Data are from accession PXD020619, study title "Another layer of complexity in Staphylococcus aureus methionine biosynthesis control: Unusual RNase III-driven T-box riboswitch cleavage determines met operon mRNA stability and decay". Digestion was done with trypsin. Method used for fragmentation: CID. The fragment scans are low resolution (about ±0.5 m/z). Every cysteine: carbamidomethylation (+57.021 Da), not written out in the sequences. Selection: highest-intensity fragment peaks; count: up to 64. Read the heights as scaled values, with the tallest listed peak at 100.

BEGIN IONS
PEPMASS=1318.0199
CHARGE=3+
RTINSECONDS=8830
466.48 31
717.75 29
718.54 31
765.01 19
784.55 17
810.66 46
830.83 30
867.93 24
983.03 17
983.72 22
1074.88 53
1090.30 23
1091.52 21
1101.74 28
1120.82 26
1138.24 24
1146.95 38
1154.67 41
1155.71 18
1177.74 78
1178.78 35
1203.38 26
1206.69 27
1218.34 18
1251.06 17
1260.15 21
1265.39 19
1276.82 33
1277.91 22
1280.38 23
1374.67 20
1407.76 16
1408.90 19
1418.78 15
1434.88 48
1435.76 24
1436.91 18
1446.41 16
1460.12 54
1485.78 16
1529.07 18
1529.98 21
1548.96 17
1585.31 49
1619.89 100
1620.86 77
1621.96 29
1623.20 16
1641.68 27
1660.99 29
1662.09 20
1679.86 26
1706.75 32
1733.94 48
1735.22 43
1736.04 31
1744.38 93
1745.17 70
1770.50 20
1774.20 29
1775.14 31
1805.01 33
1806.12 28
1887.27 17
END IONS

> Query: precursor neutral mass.
With 1.00728 as the proton mass, (m/z − 1.00728) × 3 = 3951.038 Da.

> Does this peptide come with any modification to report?
Yes. The peptide carries the following: a heavy SILAC label on K9 and a heavy SILAC label on K36.

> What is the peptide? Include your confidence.
DALLEELNK(+8.01)GDLDLIILNFANPDMVGHSGMLEPTIK(+8.01)
ID confidence: 99%

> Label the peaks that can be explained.
1619.89 y15, 1177.74 y11, 1620.86 y15 isotope, 1460.12 y27^2, 1074.88 b19^2, 1585.31 y29^2, 1434.88 b13, 1733.94 y16, 810.66 y15^2, 1735.22 b32-H2O^2, 1146.95 y21^2, 1178.78 y11 isotope, 1805.01 y17, 1276.82 y12, 466.48 y4, 1775.14 b16 isotope, 1660.99 b15, 1774.20 b16, 1806.12 y17 isotope, 1206.69 b11, 1641.68 y30^2, 1120.82 y10, 1203.38 y22^2, 1435.76 b13 isotope, 1090.30 y20^2, 983.72 y9, 1277.91 y12 isotope, 1260.15 y23^2, 1529.98 b14-H2O, 1662.09 b15 isotope, 1770.50 y32^2, 765.01 y21^3, 1529.07 b28^2, 1887.27 b17, 784.55 b7, 1407.76 y13